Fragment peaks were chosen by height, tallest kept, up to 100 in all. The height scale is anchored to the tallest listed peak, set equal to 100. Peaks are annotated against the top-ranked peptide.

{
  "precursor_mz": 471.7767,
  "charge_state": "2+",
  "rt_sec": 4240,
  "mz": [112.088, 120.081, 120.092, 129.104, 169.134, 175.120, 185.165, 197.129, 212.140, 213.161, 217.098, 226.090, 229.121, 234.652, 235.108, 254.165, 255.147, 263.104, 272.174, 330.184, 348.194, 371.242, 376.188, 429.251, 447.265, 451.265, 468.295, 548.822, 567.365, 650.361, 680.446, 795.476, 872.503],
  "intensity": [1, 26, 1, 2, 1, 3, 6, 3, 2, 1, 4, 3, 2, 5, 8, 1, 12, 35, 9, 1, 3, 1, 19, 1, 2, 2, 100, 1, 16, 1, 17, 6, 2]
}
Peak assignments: 175.120: y1+, 272.174: y2+, 371.242: y3+, 468.295: y4+, 234.652: y4++, 567.365: y5+, 680.446: y6+, 795.476: y7+, 263.104: b2+, 376.188: b3+, 255.147: y2-NH3+, 451.265: y4-NH3+, 235.108: a2+, 348.194: a3+, 169.134: int VP-CO, 185.165: int LV-CO, 197.129: int VP, 213.161: int LV, 229.121: int DL, 112.088: immonium R-NH3, 120.081: immonium F
Likeliest peptide: FDLVPVPR - 0.99
Modifications: none; Calculated mass: 941.5335 Da; Matched intensity: 93%; Bond coverage: 7 of 7; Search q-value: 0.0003; Measured neutral mass: 941.539 Da; Order not shown by the fragments: none

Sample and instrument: Species listed for the study: Anolis carolinensis and Pogona vitticeps. Sample details: material: back skin. The digest was prepared with trypsin. Tandem mass spectra were obtained on Orbitrap Exploris 480 by means of HCD fragmentation.